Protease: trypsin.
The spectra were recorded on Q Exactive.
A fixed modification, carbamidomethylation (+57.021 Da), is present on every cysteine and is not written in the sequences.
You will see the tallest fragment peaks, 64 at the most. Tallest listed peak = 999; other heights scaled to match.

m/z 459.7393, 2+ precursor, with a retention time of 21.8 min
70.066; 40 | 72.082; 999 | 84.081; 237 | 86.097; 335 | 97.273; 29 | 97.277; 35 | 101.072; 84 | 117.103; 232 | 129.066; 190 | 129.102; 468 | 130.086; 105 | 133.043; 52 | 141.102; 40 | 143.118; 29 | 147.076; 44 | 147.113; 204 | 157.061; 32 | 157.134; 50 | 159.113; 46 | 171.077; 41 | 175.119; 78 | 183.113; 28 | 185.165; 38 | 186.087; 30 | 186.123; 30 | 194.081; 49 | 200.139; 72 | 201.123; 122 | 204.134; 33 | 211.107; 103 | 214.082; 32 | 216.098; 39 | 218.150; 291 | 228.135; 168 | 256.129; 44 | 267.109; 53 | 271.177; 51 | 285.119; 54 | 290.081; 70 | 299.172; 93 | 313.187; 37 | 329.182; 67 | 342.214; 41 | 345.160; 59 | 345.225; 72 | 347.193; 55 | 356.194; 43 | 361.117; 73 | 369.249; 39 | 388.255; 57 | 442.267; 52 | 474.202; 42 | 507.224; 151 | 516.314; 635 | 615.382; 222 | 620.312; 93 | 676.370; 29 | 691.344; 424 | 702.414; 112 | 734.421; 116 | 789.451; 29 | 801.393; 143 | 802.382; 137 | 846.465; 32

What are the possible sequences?
VQALCEAK 99%

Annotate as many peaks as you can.
72.082 = imm. V, 84.081 = imm. K-NH3, 86.097 = imm. L/I, 101.072 = imm. Q, 129.102 = y_1-H2O, 130.086 = y_1-NH3, 133.043 = imm. C(cam), 147.113 = y_1, 200.139 = a_2, 201.123 = y_2-NH3, 211.107 = b_2-NH3, 218.150 = y_2, 228.135 = b_2, 271.177 = a_3, 290.081 = int. CE, 299.172 = b_3, 313.187 = int. QAL, 329.182 = y_3-H2O, 345.160 = int. ALC, 347.193 = y_3, 361.117 = int. CEA, 474.202 = int. ALCE, 507.224 = y_4, 620.312 = y_5, 691.344 = y_6, 801.393 = y_7-H2O, 802.382 = y_7-NH3
Likely also present: AGSSVGAGIAK [z=2] - 129.066 = b_2, 216.098 = b_3, 388.255 = y_4, 516.314 = y_6, 615.382 = y_7, 702.414 = y_8, 789.451 = y_9, 846.465 = y_10